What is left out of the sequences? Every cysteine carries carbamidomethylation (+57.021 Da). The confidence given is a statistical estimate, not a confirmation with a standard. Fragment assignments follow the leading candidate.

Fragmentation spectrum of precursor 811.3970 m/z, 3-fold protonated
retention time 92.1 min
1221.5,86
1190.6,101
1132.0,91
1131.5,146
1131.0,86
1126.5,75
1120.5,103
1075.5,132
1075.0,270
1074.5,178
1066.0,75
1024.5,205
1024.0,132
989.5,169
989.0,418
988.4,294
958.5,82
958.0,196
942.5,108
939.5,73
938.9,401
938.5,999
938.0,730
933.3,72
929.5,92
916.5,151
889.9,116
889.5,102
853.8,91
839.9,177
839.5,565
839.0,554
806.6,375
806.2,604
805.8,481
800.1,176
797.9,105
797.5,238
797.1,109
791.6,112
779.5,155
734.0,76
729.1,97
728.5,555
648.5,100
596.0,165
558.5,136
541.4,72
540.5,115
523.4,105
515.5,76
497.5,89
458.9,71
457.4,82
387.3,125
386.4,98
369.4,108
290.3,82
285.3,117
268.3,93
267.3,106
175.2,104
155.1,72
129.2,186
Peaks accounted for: y1 +R (175.2), y2 +D (290.3), y5 +QTE (648.5), y6 +M (779.5), y7 +H (916.5), y7++ (458.9), y9 +GF (1120.5), y10 +T (1221.5), y13++ +GGM (734.0), y15++ +PL (839.0), y16++ +T (889.5), y17++ +P (938.0), y18++ +T (989.0), y20++ +TA (1074.5), y21++ +L (1131.5), b2 +(+43.01)-KL (285.3), b3 +T (386.4), b4 +A (457.4), b5 +T (558.5), b8 +PTP (853.8), b17+++ (596.0), b2-H2O (267.3), b3-NH3 (369.4), b5-H2O (540.5), a7 (728.5), y19++ or b10 (1024.0), parent-H2O+++ (805.8)
Sequence: (+43.01)-KLTATPTPLGGMTGFHMQTEDR 0.75

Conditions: Species: Homo sapiens. The protease here was trypsin. Instrument used: Orbitrap Fusion Lumos. Fragmentation used: HCD. Low-resolution MS/MS; allow 0.5 m/z on fragment masses.